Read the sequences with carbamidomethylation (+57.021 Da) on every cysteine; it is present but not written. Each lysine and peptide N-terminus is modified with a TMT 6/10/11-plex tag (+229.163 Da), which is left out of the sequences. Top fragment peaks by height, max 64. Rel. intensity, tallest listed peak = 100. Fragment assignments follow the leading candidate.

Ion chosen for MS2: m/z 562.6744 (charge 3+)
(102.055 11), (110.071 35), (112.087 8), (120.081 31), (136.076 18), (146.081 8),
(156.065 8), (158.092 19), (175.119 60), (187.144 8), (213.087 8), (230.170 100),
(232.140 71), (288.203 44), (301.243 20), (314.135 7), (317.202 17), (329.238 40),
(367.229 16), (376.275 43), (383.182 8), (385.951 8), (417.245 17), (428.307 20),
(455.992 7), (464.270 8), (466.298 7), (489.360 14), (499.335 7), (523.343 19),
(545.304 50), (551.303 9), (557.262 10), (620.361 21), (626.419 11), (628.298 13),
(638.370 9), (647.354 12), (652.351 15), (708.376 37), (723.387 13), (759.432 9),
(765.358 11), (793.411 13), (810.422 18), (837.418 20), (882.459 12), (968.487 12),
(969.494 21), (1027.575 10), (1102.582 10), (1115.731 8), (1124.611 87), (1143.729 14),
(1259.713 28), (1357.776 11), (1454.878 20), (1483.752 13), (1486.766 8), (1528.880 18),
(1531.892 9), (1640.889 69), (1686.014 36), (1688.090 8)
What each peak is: 112.09 Imm-R-NH3 | 120.08 Imm-F | 158.09 y1-NH3 | 175.12 y1 | 230.17 whole tag | 232.14 y2 | 301.24 a1 | 329.24 b1 | 428.31 b2 | 1115.73 a7 | 1143.73 b7 | 1357.78 y11 | 1454.88 b10 | 1686.01 parent
First choice: VVPGGKFPVDGR
Probability: 90%
Calculated monoisotopic mass: 1685.0030 Da | Precursor mass error: -1.0 ppm | Protein match: Copper-transporting ATPase 1 (ATP7A, Q04656) | Residues: 850-861 | Protein's organism: Homo sapiens | Measured neutral mass: 1685.001 Da | Order not fixed by the main ion series: P3-F7, P8-D10

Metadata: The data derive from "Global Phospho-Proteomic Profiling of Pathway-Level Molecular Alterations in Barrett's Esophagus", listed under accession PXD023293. In terms of species, the sample is from Homo sapiens. The enzyme used for digestion was trypsin. Acquired on Q Exactive HF-X. Fragment m/z values are singly charged equivalents where a charge could be assigned, and as recorded otherwise.